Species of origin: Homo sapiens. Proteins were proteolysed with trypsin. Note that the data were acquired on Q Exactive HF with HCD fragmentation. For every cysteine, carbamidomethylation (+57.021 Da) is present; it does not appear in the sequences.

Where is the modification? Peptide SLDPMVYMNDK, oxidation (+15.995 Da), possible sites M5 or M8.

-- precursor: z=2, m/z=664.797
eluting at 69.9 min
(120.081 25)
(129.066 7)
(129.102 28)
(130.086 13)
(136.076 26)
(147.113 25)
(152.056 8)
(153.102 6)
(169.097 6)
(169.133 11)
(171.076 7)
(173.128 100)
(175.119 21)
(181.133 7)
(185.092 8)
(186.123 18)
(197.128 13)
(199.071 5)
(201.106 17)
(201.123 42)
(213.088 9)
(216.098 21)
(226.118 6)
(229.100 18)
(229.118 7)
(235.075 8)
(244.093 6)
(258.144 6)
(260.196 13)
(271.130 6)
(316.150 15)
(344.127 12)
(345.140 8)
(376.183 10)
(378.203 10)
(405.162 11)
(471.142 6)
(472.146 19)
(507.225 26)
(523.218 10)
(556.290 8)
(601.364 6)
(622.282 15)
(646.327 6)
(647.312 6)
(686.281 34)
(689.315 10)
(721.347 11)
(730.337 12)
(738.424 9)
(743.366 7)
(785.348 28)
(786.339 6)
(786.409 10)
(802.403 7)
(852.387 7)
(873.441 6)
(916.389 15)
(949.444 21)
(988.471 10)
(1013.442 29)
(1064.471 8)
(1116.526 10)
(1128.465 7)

The site is M8: SLDPMVYM[Oxidation]NDK. When tested against y4 at 523.218, y5 at 686.281 and y6 at 785.348, the placement at M8 holds and the placement at M5 does not.

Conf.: 0.99
What each peak is:
y1-H2O	129.102
y1-NH3	130.086
Y immonium	136.076
y1	147.113
a2	173.128
int. DP-CO	185.092
int. PM-CO	201.106
b2	201.123
int. DP	213.088
int. PM	229.100
int. LD	229.118
b3	316.150
int. DPM	344.127
y3	376.183
y8++	507.225
y4	523.218
y5-CH4SO	622.282
y5	686.281
y6-CH4SO	721.347
y6	785.348
y7-CH4SO	852.387
y7	916.389
y8-CH4SO	949.444
y8	1013.442
y9-CH4SO	1064.471
y9	1128.465